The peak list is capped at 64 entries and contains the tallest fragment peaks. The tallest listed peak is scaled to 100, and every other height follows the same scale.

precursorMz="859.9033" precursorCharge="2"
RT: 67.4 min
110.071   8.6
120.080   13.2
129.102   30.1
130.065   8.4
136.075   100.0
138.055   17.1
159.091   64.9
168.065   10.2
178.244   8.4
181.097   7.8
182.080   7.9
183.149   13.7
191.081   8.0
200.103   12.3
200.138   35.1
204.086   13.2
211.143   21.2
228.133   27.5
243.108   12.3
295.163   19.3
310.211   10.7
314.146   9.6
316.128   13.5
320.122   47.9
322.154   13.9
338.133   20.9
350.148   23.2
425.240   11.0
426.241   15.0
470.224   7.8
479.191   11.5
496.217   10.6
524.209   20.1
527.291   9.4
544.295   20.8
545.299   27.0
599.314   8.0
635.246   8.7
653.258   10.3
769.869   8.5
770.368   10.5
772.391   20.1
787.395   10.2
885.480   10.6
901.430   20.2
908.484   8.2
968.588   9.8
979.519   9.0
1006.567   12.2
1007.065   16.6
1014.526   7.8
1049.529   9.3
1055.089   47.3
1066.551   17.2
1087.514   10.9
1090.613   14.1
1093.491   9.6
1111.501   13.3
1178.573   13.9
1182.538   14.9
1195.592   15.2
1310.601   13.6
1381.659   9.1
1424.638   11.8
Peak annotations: 182.080: y_1+ +Y | 295.163: y_2+ +L | 908.484: y_8+ | 979.519: y_9+ +A | 1066.551: y_10+ +S | 1195.592: y_11+ +E | 1381.659: y_12+ +W | 338.133: b_3+ +SSY | 524.209: b_4+ +W | 653.258: b_5+ +E | 1111.501: b_10+ | 1182.538: b_11+ +A | 1310.601: b_12+ +Q | 1424.638: b_13+ +N | 1049.529: y_10-NH3+ | 1178.573: y_11-NH3+ | 320.122: b_3-H2O+ | 635.246: b_5-H2O+ | 1093.491: b_10-H2O+ | 496.217: a_4+ | 200.103: int AQ | 200.138: int AK | 228.133: int NL | 243.108: int QN | 314.146: int AQN | 316.128: int WE | 322.154: int YW-CO | 350.148: int YW | 479.191: int YWE | 136.075: immonium Y | 159.091: immonium W
Putative peptide: SSYWESAKTAAQNLY, probability 0.99
PTMs: none
Formula: C77H111N19O26
Monoisotopic mass: 1717.7948 Da
Error: -1.6 ppm
Matched intensity: 57%
Cleavages seen: 10 of 14
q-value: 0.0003
Source protein: Apolipoprotein C-II (APOC2, P02655)
Taxon: Homo sapiens
Neutral mass: 1717.792 Da
Order taken from the database: S1-Y3, K8-A10

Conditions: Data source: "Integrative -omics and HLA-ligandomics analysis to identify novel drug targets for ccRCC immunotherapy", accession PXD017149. Derived from Homo sapiens. No protease was used to prepare these peptides. Note that the data were acquired on LTQ Orbitrap with HCD fragmentation.